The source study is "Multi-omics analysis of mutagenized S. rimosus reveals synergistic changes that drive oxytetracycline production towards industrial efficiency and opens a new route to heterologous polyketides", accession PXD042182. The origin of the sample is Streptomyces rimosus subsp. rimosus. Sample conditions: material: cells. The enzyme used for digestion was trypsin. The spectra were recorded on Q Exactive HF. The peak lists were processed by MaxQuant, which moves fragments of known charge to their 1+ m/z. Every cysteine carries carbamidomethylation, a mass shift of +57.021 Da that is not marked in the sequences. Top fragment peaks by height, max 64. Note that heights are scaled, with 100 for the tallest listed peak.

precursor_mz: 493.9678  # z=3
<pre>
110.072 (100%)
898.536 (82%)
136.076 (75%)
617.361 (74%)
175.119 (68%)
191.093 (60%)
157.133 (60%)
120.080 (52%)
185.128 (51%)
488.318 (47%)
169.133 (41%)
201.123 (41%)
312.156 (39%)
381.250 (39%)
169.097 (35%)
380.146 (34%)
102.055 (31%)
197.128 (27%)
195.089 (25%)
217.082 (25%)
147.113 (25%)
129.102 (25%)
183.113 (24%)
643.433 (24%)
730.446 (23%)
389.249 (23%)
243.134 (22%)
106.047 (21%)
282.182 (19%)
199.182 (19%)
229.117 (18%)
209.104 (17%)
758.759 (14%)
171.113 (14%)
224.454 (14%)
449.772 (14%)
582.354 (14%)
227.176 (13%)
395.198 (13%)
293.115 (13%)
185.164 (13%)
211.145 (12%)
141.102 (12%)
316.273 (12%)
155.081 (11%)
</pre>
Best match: ALVAGGLPAIEVTLR
Reliability: 0.99
Close rivals: none
Precursor error: -0.3 ppm | Cleavages seen: 7 of 14 | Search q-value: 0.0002 | Protein match: 2-dehydro-3-deoxy-phosphogluconate aldolase (eda, A0ABY3Z8S6)
Peak identities: 102.055 -> immonium E; 157.133 -> a2+; 175.119 -> y1+; 185.128 -> b2+; 282.182 -> internal LPA; 389.249 -> y3+; 449.772 -> y8++; 488.318 -> y4+; 582.354 -> b7+; 617.361 -> y5+; 730.446 -> y6+; 898.536 -> y8+